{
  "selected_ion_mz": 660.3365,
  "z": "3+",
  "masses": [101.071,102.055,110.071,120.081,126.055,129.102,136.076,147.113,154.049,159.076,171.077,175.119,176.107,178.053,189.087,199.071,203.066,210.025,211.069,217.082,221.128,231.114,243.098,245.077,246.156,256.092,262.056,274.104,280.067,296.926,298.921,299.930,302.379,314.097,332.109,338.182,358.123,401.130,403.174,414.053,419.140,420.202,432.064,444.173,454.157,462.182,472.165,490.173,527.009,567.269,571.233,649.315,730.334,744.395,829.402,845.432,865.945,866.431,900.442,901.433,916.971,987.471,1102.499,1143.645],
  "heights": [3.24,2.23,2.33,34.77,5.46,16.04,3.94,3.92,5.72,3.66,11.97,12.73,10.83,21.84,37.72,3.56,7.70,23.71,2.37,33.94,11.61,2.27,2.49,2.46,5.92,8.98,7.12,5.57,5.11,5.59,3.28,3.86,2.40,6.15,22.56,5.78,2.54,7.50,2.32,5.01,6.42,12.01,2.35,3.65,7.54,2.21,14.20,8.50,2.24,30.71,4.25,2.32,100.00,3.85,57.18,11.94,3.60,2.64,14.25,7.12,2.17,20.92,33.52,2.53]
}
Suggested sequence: FTENC[+71.0371]GIGIKPVSQEGTK (0.35)
Measured neutral mass: 1977.988 Da
Matched peaks: 101.071 -> Q immonium, 102.055 -> E immonium, 120.081 -> F immonium, 129.102 -> y_1-H2O, 147.113 -> y_1, 221.128 -> a_2, 231.114 -> b_2-H2O, 649.315 -> y_6, 744.395 -> y_14++, 829.402 -> b_15-NH3++, 845.432 -> y_8, 865.945 -> y_16++, 866.431 -> b_16++, 1143.645 -> y_11

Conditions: The digest was prepared with trypsin. MS used: Orbitrap Fusion. Processing: isotope clusters collapsed and converted to charge 1; other peaks left as measured.